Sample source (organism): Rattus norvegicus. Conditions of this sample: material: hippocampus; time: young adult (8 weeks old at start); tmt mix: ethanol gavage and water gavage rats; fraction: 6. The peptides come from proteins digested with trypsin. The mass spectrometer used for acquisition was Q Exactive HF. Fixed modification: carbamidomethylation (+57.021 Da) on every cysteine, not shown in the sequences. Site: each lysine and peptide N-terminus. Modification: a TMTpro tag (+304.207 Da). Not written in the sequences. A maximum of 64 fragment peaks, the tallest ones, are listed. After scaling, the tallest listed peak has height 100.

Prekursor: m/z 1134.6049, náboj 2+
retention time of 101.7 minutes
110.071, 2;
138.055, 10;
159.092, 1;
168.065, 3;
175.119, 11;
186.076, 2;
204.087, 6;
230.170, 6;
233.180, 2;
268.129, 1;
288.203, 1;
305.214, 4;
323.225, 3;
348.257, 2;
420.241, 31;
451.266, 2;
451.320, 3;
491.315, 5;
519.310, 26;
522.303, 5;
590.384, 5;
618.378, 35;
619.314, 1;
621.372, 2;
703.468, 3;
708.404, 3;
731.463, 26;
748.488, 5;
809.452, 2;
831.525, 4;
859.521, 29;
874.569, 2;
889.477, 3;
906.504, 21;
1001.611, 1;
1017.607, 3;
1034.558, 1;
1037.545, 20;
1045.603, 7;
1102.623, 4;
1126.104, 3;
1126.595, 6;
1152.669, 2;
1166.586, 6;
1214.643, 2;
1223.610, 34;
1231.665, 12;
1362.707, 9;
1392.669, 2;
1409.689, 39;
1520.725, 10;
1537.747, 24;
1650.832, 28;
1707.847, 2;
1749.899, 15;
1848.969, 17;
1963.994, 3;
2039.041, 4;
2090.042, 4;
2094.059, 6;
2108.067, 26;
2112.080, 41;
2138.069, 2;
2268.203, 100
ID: DVVLQWGEMPTSVAYIR
Posterior probability: 99%
Mods: only the fixed ones
Formula: C97[13C]7H163N23[15N]2O29S
Calculated mass: 2267.1945 Da
Share of listed intensity explained: 79%
Backbone bonds with an ion: 16 of 16
Neutral mass: 2267.195 Da
Order not fixed by the main ion series: none
Peak labels: 2268.203 [prec], 1409.689 [y12], 618.378 [b3], 1223.610 [y11], 420.241 [b1], 859.521 [b5], 1650.832 [y14], 731.463 [b4], 519.310 [b2], 1537.747 [y13], 906.504 [y8], 1037.545 [y9], 1848.969 [y16], 1749.899 [y15], 1231.665 [b8], 175.119 [y1], 1520.725 [y13-NH3], 1362.707 [b9], 1045.603 [b6], 1166.586 [y10], 590.384 [a3], 491.315 [a2], 522.303 [y4], 831.525 [a5], 1102.623 [b7], 305.214 [whole tag], 708.404 [y6], 1017.607 [a6], 703.468 [a4], 1963.994 [b15-NH3], 889.477 [y8-NH3], 451.266 [y3], 621.372 [y5], 1392.669 [y12-NH3], 809.452 [y7], 1214.643 [b8-NH3], 159.092 [immonium W], 288.203 [y2]